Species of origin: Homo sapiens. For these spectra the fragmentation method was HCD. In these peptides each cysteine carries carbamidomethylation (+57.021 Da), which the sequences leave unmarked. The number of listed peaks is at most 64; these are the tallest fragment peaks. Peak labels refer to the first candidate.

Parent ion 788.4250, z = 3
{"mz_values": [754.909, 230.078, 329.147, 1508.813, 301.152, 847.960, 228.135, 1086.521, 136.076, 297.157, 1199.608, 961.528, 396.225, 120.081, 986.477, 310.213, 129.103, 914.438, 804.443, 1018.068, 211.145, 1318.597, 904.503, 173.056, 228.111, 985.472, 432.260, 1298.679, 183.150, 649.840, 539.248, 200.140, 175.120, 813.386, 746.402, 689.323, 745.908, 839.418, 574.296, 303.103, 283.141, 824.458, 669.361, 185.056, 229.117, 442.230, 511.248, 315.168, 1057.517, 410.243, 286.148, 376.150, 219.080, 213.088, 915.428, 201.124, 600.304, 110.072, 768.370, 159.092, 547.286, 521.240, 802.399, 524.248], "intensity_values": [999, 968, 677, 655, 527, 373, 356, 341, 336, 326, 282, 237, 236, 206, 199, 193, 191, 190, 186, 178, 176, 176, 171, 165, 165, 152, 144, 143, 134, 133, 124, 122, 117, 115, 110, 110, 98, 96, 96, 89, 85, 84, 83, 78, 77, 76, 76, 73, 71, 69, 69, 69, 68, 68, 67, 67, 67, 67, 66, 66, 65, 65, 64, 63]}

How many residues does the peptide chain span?
Number of residues: 22.

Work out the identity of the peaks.
y1+ +R 175.12
y3+ +KE 432.26
y4+ +D 547.29
y6+ +HE 813.39
y7+ +T 914.44
y8+ +A 985.47
y9+ +T 1086.52
y10+ +L 1199.61
y10++ 600.30
y11+ +V 1298.68
y11++ 649.84
y13+ +PI 1508.81
y13++ 754.91
y14++ +V 804.44
y15++ +S 847.96
y16++ +L 904.50
y17++ +N 961.53
y18++ +I 1018.07
b2+ +DG 173.06
b3+ +G 230.08
b4+ +V 329.15
b5+ +I 442.23
b7+ +NL 669.36
y2-H2O+ 286.15
y13-H2O++ 745.91
y13-NH3++ 746.40
b6-NH3+ 539.25
a4+ 301.15
internal PI-CO 183.15
internal IN-CO 200.14
internal LS 201.12
internal PI 211.15
internal IN 228.14
internal NLS-H2O 297.16
internal VPI 310.21
internal NLS 315.17
imm. H 110.07

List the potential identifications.
DGGVINLSVPIVLTATHEDKER
Conf.: 0.99
Could also be: n/a